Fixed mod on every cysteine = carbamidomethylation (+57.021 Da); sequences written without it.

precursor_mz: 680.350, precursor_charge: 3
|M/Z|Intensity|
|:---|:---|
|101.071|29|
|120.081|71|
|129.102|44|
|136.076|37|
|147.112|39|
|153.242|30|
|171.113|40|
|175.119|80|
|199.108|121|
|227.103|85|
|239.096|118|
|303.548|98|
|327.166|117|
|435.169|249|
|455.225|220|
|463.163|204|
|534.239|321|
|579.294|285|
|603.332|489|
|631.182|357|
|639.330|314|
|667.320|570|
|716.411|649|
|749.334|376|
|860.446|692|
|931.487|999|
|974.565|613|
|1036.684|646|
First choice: (fo)-AVQQLLSNPEAGAEDTVLR (30%)
Precursor neutral mass: 2038.028 Da
Matched peaks: [(931.487, "y9"), (860.446, "y8"), (579.294, "y11²⁺"), (455.225, "b4"), (199.108, "b2"), (327.166, "b3"), (175.119, "y1"), (171.113, "a2"), (101.071, "immonium Q")]

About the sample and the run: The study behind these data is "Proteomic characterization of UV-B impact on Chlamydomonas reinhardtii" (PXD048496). This one is from Chlamydomonas reinhardtii. The sample: material: cells, membrane-enriched pellet; treatment: UV-B; time: 16 h; medium: High Salt Medium. Proteolysis was carried out with trypsin. The peptides were measured on Q Exactive HF.